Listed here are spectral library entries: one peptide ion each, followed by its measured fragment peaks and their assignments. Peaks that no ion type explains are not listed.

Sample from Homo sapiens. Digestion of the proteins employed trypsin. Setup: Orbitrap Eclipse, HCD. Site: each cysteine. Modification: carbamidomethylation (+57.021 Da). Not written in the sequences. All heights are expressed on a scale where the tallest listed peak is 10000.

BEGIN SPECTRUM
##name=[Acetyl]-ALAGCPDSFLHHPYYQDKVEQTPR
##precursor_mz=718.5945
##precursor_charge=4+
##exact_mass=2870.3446
mass|intensity|Ion
110.071|409|imm(H)
133.043|1297|imm(C(cam))
185.130|646|internal-LA
190.065|722|internal-GC-CO
218.059|1443|internal-GC
227.139|6567|b2
242.151|667|internal-LAG
270.181|720|a3
289.095|1259|internal-AGC
298.176|2595|b3
355.198|1183|b4
630.324|1450|y5
714.351|834|prec-NH3 4+
715.691|883|y17 3+
729.385|1828|y6
762.378|3479|y12 2+
786.384|10000|y19 3+
821.917|832|y13-H2O 2+
830.899|936|y13 2+
839.729|2225|y20 3+
858.739|1782|y21 3+
882.411|2133|y22 3+
899.437|1077|y14 2+
972.508|1151|y8
1130.549|1255|y18 2+
1179.077|3308|y19 2+
1179.573|6031|y19 2+ M+1
1263.619|747|y10
1523.760|1330|y12
END SPECTRUM
Confidence: 99%

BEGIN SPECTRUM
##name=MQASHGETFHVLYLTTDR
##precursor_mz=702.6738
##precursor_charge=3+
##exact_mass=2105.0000
mass|intensity|Ion
110.071|3103|imm(H)
120.080|720|imm(F)
136.075|212|imm(Y)
175.118|1753|y1
209.140|232|internal-HV-CO
213.159|216|internal-VL
225.096|273|internal-SH
237.136|449|internal-HV
243.080|620|b2-NH3
260.106|2598|b2
331.144|788|b3
391.190|244|y3
418.181|225|b4
492.241|1477|y4
554.731|326|b10-H2O 2+
555.232|356|b5
559.302|874|y9 2+
563.740|6147|b10 2+
605.324|2218|y5
613.274|2559|b11 2+
616.308|366|y16 3+
669.816|1099|b12 2+
739.372|279|y12-NH3 2+
751.345|504|b13 2+
751.852|514|b13 2+ M+1
768.388|5503|y6
776.397|1036|y13 2+
842.349|544|b8
844.925|2333|y14 2+
881.472|10000|y7
888.437|1049|y15 2+
888.944|1300|y15 2+ M+1
914.954|369|y16-H2O 2+
923.957|3379|y16 2+
961.419|319|a9
971.407|1248|b9-H2O
979.478|605|y17-NH3 2+
980.539|4324|y8
989.414|3325|b9
1117.599|1238|y9
1126.478|655|b10
1264.662|351|y10
1365.702|385|y11
1366.711|444|y11 M+1
1551.765|589|y13
END SPECTRUM
Confidence: 99%

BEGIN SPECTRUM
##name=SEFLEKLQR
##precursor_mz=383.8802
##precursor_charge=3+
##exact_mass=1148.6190
mass|intensity|Ion
120.080|7808|imm(F)
175.119|2078|y1
189.087|6157|a2
217.082|2206|b2
233.165|5645|internal-FL-CO
249.124|1196|internal-EF-CO
261.160|1819|internal-FL
264.169|769|y4-NH3 2+
272.684|482|y4 2+
277.119|427|internal-EF
286.152|532|y2-NH3
303.179|1893|y2
328.199|1964|y5-H2O 2+
337.202|924|y5 2+
393.747|2134|y6 2+
399.235|786|y3-NH3
416.263|4434|y3
467.281|1694|y7 2+
544.359|6138|y4
655.392|1367|y5-H2O
656.376|964|y5-NH3
673.402|10000|y5
786.487|2236|y6
END SPECTRUM
Confidence: 99%